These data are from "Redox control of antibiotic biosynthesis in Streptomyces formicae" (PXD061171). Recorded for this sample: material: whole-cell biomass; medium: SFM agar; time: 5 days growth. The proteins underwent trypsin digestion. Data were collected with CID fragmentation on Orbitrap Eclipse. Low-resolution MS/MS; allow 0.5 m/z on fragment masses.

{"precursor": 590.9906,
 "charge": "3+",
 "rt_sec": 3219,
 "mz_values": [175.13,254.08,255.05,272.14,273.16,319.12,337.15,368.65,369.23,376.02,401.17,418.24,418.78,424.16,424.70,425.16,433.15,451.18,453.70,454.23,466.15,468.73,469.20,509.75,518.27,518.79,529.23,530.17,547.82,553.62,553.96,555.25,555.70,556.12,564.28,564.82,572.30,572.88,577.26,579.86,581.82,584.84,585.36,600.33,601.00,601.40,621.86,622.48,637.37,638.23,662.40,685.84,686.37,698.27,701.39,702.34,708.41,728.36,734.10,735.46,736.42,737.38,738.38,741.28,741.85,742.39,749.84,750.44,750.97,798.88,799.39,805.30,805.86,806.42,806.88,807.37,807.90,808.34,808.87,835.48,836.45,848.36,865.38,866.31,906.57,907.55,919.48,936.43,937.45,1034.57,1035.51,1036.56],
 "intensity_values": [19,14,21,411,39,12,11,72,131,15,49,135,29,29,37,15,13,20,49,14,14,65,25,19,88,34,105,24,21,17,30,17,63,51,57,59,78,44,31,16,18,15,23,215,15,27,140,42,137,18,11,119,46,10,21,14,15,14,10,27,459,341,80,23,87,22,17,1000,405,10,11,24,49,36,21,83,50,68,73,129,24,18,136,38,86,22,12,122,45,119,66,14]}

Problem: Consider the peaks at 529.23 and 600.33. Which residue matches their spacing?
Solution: gap=71.10; residue=alanine (A); residue mass=71.04

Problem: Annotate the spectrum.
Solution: [(750.44, "b12^2+"), (736.42, "b5"), (272.14, "y2"), (737.38, "y6"), (600.33, "y5"), (621.86, "b10^2+"), (637.37, "b4"), (865.38, "y7"), (418.24, "b6^2+"), (835.48, "b6"), (936.43, "y8"), (685.84, "b11^2+"), (1034.57, "b8"), (529.23, "y4"), (518.27, "y9^2+ or b8^2+"), (741.85, "b12-NH3^2+ or b12-H2O^2+"), (906.57, "b7"), (738.38, "y6 iso1"), (468.73, "y8^2+"), (401.17, "y3"), (937.45, "y8 iso1"), (866.31, "y7 iso1"), (836.45, "b6 iso1"), (530.17, "y4 iso1"), (907.55, "b7 iso1"), (638.23, "b4 iso1")]

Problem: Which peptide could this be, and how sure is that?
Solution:
* [+304.2071]-AFGGVVAQHAQEPR - 99%

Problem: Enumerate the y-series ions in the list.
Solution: y2, y3, y4, y5, y6, y7 and y8.

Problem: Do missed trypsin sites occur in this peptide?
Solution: No, none.

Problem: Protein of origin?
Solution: Dihydroorotase (pyrC, A0ABY3WT41), residues 169 to 182.

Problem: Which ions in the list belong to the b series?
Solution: b4, b5, b6, b7, b8, b10, b11 and b12.